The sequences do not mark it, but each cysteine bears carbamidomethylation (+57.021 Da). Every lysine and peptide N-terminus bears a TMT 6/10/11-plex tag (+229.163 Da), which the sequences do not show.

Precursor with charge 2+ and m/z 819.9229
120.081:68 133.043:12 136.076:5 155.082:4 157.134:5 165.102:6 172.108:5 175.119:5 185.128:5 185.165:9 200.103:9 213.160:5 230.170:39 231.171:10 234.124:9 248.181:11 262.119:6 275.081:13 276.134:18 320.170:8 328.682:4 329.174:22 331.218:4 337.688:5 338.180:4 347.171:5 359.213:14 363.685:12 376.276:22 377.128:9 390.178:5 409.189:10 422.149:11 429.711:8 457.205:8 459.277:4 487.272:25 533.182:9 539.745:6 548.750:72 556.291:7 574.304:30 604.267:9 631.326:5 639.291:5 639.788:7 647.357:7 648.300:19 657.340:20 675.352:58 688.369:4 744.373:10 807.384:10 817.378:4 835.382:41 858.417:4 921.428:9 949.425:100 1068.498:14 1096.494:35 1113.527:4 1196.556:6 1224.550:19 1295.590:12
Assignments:
231.171  y2+
359.213  b1+
487.272  b2+
574.304  b3+
675.352  b4+
835.382  b5+
949.425  b6+
1096.494  b7+
1224.550  b8+
1295.590  b9+
213.160  y2-H2O+
556.291  b3-H2O+
657.340  b4-H2O+
817.378  b5-H2O+
331.218  a1+
459.277  a2+
647.357  a4+
807.384  a5+
921.428  a6+
1068.498  a7+
1196.556  a8+
157.134  internal-AI-CO
172.108  internal-QA-CO
185.128  internal-AI
200.103  internal-QA
234.124  internal-NF-CO
262.119  internal-NF
275.081  internal-CN
276.134  internal-FQ
347.171  internal-FQA
390.178  internal-NFQ
422.149  internal-CNF
120.081  imm. F
133.043  imm. C(cam)
230.170  intact tag
Candidate: EQSTCNFQAIVI 0.99
Molecular formula: C68[13C]4H116N17[15N]O23S | Calculated mass: 1637.8286 Da | Mass error: +1.6 ppm | Explained intensity: 68% | Bond coverage: 10 of 11 | From protein: Structural maintenance of chromosomes protein 1A (SMC1A, Q14683) | Position in protein: 1176-1187 | Measured neutral mass: 1637.831 Da | Specificity: one end was not made by the enzyme | Order not shown by the fragments: V11-I12

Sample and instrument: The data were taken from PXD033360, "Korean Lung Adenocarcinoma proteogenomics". Source species: Homo sapiens. Experimental condition: material: lung tissue; clinical group: never-smoker lung adenocarcinoma without EGFR or ALK alteration; extract: tryptic peptides, high-pH reversed-phase fraction, global proteome; fraction: 5. The enzyme used for digestion was trypsin. Recorded with HCD fragmentation (instrument: Q Exactive).